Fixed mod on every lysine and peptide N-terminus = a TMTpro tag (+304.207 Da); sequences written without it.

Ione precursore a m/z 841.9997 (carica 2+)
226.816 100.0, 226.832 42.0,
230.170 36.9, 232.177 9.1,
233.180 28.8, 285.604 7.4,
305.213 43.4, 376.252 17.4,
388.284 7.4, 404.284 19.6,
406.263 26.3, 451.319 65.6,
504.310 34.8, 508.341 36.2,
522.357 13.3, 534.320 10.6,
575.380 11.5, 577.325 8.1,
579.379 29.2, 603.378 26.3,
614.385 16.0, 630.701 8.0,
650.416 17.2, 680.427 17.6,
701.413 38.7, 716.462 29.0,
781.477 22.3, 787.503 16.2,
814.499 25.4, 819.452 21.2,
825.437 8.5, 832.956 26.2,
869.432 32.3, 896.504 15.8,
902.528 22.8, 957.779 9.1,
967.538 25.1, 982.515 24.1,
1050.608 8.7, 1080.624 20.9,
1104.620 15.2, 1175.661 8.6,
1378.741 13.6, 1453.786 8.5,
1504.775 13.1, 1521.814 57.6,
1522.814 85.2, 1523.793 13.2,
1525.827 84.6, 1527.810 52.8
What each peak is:
451.319	y_1
305.213	cleaved tag
508.341	y_2
504.310	b_2
579.379	y_3
716.462	b_4
603.378	b_3
967.538	y_7
902.528	b_6
781.477	y_5
1080.624	y_8
680.427	y_4
376.252	b_1
787.503	b_5
896.504	y_6
1104.620	b_8
575.380	a_3
1175.661	b_9
Possible sequences: {"AQVLADTTAGK": "99%"}
Modified residues: only the fixed ones | Theoretical neutral mass: 1681.9860 Da | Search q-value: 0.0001 | Protein match: Transketolase-like pyrimidine-binding domain-containing protein (Bd3475, Q6MHR5) | Location: 537-547 | Order taken from the database: none

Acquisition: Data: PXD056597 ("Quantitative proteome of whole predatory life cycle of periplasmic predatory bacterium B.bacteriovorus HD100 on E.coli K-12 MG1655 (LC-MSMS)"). Organism: Bdellovibrio bacteriovorus HD100. Conditions of this sample: strain: HD100 and K-12 MG1655; material: cell pellet; genotype: wild type; medium: Ca/HEPES buffer. The proteins were cleaved with trypsin. Measurements were performed with Orbitrap Fusion Lumos as the instrument.